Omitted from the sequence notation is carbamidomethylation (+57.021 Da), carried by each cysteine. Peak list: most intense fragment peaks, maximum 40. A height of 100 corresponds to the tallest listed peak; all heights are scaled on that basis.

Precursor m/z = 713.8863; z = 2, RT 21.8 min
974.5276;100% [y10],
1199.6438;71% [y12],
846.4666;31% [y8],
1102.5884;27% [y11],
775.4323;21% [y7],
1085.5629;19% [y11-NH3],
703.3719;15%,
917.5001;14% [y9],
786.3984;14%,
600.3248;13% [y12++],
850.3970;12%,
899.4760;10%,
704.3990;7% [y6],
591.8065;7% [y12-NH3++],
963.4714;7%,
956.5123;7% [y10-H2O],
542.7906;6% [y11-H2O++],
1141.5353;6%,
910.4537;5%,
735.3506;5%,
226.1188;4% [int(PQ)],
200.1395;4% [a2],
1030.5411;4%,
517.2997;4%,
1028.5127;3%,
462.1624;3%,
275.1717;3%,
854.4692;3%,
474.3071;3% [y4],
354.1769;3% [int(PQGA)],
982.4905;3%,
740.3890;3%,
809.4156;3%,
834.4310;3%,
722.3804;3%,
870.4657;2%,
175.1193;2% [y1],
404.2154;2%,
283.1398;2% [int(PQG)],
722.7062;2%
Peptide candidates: {"NLPQGAAATESLVR": 0.99}
Mods: none
Formula: C60H103N19O21
Calculated mass: 1425.7576 Da
Intensity explained: 75%
Bonds covered: 9 of 13
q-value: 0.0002
Protein match: Importin N-terminal domain-containing protein (PPAR00522_LOCUS17982, A0A7S0VBW1)
Position in protein: 793-806
Measured neutral mass: 1425.758 Da

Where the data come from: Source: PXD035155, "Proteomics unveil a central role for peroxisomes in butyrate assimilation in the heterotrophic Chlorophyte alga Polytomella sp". Sampled organism(s): Polytomella sp. SAG 198.80. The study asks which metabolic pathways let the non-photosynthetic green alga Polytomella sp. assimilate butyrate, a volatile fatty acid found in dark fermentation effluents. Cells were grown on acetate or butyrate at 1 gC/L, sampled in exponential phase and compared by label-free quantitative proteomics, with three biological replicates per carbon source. Recorded for this sample: strain: SAG 198.80; material: cells; medium: HAP medium with acetate (1 gC/L); time: exponential growth phase. Proteins were proteolysed with trypsin. Tandem mass spectra were obtained on Q Exactive HF.